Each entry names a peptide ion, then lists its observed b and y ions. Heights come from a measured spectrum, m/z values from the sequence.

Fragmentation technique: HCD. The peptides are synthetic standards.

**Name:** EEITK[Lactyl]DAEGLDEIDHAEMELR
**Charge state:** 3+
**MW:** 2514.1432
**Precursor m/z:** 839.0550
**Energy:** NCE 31
#m/z (Th);int;assignment
175.119;48;y1
209.126;5;y3++
259.092;100;b2
288.203;49;y2
339.168;2;y5++
372.177;5;b3
417.246;7;y3
430.206;4;b7++
443.216;6;y7++
473.224;3;b4
500.729;6;y8++
548.286;23;y4
621.793;3;y10++
677.329;13;y5
679.306;15;y11++
735.848;12;y12++
748.366;14;y6
764.359;85;y13++
828.880;34;y14++
859.404;1;b7
864.399;43;y15++
885.425;17;y7
921.912;82;y16++
984.439;3;b17++
988.447;2;b8
1000.452;47;y8
1021.970;5;y17++
1072.494;40;y18++
1113.536;10;y9
1114.481;1;b19++
1129.036;6;y19++
1171.023;3;b20++
1193.558;1;y20++
1242.578;8;y10
1357.605;15;y11
1470.689;1;y12
1527.711;24;y13

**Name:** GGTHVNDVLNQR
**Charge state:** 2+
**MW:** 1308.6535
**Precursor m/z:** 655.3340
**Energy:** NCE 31
#m/z (Th);int;assignment
115.050;1;b2
175.119;18;y1
216.098;1;b3
303.178;11;y2
353.157;58;b4
417.220;14;y3
452.225;43;b5
530.305;18;y4
547.789;62;y9++
566.268;7;b6
568.278;1;b11++
598.313;11;y10++
629.373;29;y5
681.295;15;b7
744.400;23;y6
780.363;7;b8
858.443;100;y7
893.448;2;b9
957.511;61;y8
1094.570;4;y9

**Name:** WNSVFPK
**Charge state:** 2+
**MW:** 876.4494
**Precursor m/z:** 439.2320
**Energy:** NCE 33
#m/z (Th);int;assignment
147.113;45;y1
244.166;100;y2
301.130;4;b2
391.234;33;y3
490.302;5;y4
577.334;12;y5

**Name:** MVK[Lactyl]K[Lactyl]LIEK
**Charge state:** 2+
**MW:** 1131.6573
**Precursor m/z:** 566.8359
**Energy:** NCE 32
#m/z (Th);int;assignment
147.113;34;y1
231.116;28;b2
276.155;17;y2
389.239;19;y3
429.262;1;b6++
431.232;19;b3
451.781;27;y6++
501.316;20;y7++
502.324;24;y4
631.348;5;b4
702.440;41;y5
744.432;9;b5
857.516;1;b6
902.556;100;y6
986.559;1;b7
1001.624;23;y7

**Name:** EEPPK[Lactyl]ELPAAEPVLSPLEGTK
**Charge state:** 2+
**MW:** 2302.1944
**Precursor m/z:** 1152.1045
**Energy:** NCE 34
#m/z (Th);int;assignment
147.113;6;y1
259.092;15;b2
305.182;17;y3
434.225;13;y4
644.361;61;y6
731.393;37;y7
782.357;9;b6
844.477;17;y8
895.441;24;b7
1023.062;100;y19++
1040.599;58;y10
1169.641;11;y11
1240.678;11;y12
1408.768;84;y14
1521.852;14;y15

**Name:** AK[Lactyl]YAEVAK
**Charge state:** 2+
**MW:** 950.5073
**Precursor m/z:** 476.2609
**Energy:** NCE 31
#m/z (Th);int;assignment
147.113;26;y1
218.150;29;y2
259.153;2;y5++
272.160;55;b2
317.218;18;y3
340.684;1;y6++
435.224;22;b3
440.742;16;y7++
446.261;11;y4
506.261;4;b4
517.298;32;y5
635.304;2;b5
680.361;100;y6
734.372;1;b6
805.409;1;b7
880.477;9;y7

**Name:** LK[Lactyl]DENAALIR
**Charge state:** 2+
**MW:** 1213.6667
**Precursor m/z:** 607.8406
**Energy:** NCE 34
#m/z (Th);int;assignment
175.119;24;y1
288.203;7;y2
314.207;12;b2
372.182;1;b6++
401.287;6;y3
429.234;6;b3
472.324;9;y4
543.361;8;y5
551.299;4;y9++
657.404;15;y6
743.357;1;b6
786.447;25;y7
901.474;100;y8
1101.590;15;y9

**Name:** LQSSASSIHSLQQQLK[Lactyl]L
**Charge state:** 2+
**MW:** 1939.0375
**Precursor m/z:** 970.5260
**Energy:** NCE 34
#m/z (Th);int;assignment
242.150;64;b2
329.182;17;b3
332.218;100;y2
684.349;11;b13++
911.458;16;b9
998.490;26;b10
1111.574;20;b11
1166.653;19;y9
1239.633;27;b12
1367.691;31;b13
1495.750;34;b14
1608.834;14;b15

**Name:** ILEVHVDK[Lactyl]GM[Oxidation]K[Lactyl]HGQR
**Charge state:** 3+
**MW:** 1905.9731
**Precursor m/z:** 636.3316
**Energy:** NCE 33
#m/z (Th);int;assignment
175.119;31;y1
227.175;81;b2
249.133;14;y4++
303.178;9;y2
349.191;7;y5++
356.218;51;b3
360.199;56;y3
451.219;8;y7++
455.286;4;b4
497.258;50;y4
551.277;26;y8++
592.345;12;b5
608.791;25;y9++
658.325;38;y10++
691.414;6;b6
697.374;18;y5
726.854;100;y11++
776.388;32;y12++
802.909;3;b13++
806.441;9;b7
840.910;61;y13++
844.409;4;y6
897.452;28;y14++
901.431;18;y7
1006.557;4;b8
1063.578;6;b9
1101.547;17;y8
1210.614;3;b10
1216.574;35;y9
1315.642;13;y10
1452.701;3;y11

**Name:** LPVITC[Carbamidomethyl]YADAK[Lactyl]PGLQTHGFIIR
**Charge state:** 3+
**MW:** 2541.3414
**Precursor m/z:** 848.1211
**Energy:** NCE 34
#m/z (Th);int;assignment
175.119;35;y1
211.144;15;b2
288.203;11;y2
310.213;32;b3
422.245;4;y7++
423.297;5;b4
524.344;4;b5
605.377;11;y5
619.854;24;y11++
742.436;10;y6
843.484;17;y7
848.462;100;y15++
971.542;12;y8
1141.648;7;y10
1238.700;77;y11
1624.881;4;y14

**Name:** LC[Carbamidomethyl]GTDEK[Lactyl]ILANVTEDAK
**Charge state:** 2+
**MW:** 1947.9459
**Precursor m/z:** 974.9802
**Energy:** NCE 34
#m/z (Th);int;assignment
147.113;20;y1
218.150;21;y2
331.143;33;b3
333.177;19;y3
462.219;23;y4
563.267;45;y5
662.336;17;y6
776.378;42;y7
847.416;83;y8
960.500;100;y9
1073.584;60;y10
1273.700;26;y11
1402.742;15;y12
1517.769;19;y13
1675.839;22;y15

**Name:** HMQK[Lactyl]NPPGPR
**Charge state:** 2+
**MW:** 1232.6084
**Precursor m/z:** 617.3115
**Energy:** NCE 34
#m/z (Th);int;assignment
175.119;8;y1
269.107;52;b2
272.172;4;y2
329.193;2;y3
397.165;7;b3
426.246;8;y4
523.299;52;y5
548.782;3;y9++
597.281;8;b4
637.342;23;y6
711.324;17;b5
808.377;2;b6
837.458;31;y7
962.451;2;b8
965.516;100;y8
1059.504;2;b9
1096.557;79;y9

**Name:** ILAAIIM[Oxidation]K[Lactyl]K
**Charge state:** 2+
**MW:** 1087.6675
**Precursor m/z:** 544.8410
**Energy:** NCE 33
#m/z (Th);int;assignment
147.113;20;y1
227.175;100;b2
298.213;23;b3
347.229;24;y2
369.250;15;b4
494.264;20;y3
607.348;25;y4
720.432;11;y5
791.470;9;y6
862.507;24;y7